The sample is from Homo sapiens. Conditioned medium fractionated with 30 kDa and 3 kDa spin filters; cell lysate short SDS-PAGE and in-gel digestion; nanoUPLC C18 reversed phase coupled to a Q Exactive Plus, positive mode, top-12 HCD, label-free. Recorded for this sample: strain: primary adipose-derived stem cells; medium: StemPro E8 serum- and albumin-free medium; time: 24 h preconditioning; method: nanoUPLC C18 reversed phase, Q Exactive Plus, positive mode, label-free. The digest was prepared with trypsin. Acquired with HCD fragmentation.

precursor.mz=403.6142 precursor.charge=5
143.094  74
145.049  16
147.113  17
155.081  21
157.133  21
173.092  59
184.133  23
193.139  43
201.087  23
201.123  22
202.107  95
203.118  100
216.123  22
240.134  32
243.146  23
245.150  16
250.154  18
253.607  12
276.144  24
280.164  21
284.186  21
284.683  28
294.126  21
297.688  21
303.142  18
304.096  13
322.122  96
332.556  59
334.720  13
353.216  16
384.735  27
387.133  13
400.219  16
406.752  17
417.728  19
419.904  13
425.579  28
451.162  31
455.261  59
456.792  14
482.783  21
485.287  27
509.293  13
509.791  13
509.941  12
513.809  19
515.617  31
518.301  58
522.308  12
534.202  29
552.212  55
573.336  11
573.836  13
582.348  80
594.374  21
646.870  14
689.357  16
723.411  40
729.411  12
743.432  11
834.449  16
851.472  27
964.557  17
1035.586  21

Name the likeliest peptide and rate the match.
1. (+43.01)-FMETVAEKALQEYRKK, firm

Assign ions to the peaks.
ion	m/z
y1	147.113
a2	294.126
y4^2	297.688
b2	322.122
internal-AEKA	400.219
y6-17^2	417.728
b3	451.162
y11^3	455.261
y7^2	482.783
y8-18^2	509.293
y8-17^2	509.791
y8^2	518.301
b4-18	534.202
b4	552.212
y9-17^2	573.836
y9^2	582.348
y4	594.374
y10^2	646.870
y5	723.411
y6-17	834.449
y6	851.472
y7	964.557
y8	1035.586

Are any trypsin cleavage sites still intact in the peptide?
3 left uncut: after K8, R14 and K15.

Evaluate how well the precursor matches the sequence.
The m/z calculates to 403.6143, so the error is -0.4 ppm.

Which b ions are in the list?
b2, b3 and b4.